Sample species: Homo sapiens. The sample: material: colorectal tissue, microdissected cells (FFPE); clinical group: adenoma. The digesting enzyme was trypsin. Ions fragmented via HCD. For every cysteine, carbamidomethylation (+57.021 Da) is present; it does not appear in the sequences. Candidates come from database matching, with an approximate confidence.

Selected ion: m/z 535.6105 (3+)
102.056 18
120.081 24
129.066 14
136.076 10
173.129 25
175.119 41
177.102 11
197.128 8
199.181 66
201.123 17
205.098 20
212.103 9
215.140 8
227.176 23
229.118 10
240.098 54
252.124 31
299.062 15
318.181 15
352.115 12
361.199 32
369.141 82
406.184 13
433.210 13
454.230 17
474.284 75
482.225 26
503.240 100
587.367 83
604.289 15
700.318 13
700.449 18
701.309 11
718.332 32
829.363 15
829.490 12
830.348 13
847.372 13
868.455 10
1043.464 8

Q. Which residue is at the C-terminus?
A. It is arginine (R).

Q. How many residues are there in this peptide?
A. 14 amino acid residues.

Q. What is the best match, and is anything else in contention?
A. LLGFLDVENTPCAR
Probability correct: 99%

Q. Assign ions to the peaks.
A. imm(E) 102.056, imm(F) 120.081, y1 175.119, internal GF-CO 177.102, a2 199.181, internal LD-CO 201.123, internal GF 205.098, b2 227.176, internal LD 229.118, y4++ 252.124, internal LGF 318.181, y3 406.184, internal GFLD 433.210, y4 503.240, y5 604.289, y6-H2O 700.318, y6-NH3 701.309, y6 718.332, y7-H2O 829.363, y7-NH3 830.348, y7 847.372, y9-H2O 1043.464